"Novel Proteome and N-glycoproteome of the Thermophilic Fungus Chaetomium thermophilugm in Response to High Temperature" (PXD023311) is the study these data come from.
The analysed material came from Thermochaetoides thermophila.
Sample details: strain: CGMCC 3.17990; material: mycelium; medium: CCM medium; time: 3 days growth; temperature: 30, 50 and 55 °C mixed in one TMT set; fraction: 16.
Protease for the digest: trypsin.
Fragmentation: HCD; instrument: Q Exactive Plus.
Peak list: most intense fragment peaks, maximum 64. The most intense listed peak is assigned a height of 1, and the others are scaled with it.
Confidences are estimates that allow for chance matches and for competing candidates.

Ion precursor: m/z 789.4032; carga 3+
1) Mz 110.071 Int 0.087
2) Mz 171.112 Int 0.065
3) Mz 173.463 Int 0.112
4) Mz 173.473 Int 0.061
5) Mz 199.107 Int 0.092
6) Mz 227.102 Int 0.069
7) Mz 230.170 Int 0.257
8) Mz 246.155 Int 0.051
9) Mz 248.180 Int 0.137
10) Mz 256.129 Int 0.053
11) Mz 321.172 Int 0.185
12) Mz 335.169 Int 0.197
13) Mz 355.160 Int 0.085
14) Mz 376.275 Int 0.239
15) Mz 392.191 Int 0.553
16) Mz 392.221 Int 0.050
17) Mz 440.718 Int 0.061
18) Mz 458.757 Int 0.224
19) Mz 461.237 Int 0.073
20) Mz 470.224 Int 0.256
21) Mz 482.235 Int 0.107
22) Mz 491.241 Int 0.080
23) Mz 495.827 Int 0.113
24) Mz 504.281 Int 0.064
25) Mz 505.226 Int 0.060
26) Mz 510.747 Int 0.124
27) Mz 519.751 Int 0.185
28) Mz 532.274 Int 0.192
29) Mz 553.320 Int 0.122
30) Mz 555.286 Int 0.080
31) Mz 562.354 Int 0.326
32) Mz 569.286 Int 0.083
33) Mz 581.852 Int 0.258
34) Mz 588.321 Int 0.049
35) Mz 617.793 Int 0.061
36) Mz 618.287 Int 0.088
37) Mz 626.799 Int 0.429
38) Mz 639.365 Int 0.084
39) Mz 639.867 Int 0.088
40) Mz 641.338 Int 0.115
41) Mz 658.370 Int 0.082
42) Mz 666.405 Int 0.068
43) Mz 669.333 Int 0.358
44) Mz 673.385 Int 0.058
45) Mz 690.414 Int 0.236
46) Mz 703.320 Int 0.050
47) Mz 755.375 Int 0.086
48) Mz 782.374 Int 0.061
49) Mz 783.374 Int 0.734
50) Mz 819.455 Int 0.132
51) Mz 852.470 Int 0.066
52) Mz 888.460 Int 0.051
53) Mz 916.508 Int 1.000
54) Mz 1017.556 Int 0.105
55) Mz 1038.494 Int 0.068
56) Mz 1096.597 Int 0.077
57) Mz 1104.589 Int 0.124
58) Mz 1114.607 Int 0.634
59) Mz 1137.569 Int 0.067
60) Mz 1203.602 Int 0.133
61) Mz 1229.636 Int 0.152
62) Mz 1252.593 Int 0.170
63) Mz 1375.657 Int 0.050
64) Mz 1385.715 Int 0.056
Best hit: [TMT6plex]-AC[Carbamidomethyl]AHNPTGVDPTPEQWK[TMT6plex]
Confidence: almost certain
Modifications: a TMT 6/10/11-plex tag on the N-terminus, carbamidomethylation on C2 and a TMT 6/10/11-plex tag on K17
Formula: C98[13C]8H162N26[15N]2O31S
Calculated mass: 2365.1891 Da
Precursor error: -0.5 ppm
Intensity explained: 79%
Bond coverage: 15 of 16
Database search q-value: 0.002
Source protein: Aspartate aminotransferase (CTHT_0000600, G0RYU4)
Protein positions: 202-218
Protein's organism: Chaetomium thermophilum
Peptide ends: one end was not made by the enzyme
Residues the ladder does not order: A1-C2
Peak assignments: 110.07 = H immonium, 171.11 = int PT-CO, 199.11 = int PT, 227.10 = int PE, 230.17 = intact tag, 256.13 = int PTG, 335.17 = b4++, 355.16 = int PEQ, 376.28 = y1, 392.19 = b5++, 440.72 = b6++, 458.76 = y5++, 461.24 = b2, 470.22 = int PTGVD, 482.24 = b7-H2O++, 491.24 = b7++, 504.28 = a3, 510.75 = b8-H2O++, 519.75 = b8++, 532.27 = b3, 562.35 = y2, 569.29 = b9++, 617.79 = b10-H2O++, 618.29 = b10-NH3++, 626.80 = b10++, 641.34 = a4, 669.33 = b4, 673.39 = y3-NH3, 690.41 = y3, 755.38 = a5, 783.37 = b5, 819.46 = y4, 916.51 = y5, 1017.56 = y6, 1038.49 = b8, 1096.60 = y7-H2O, 1114.61 = y7, 1137.57 = b9, 1229.64 = y8, 1252.59 = b10, 1385.72 = y10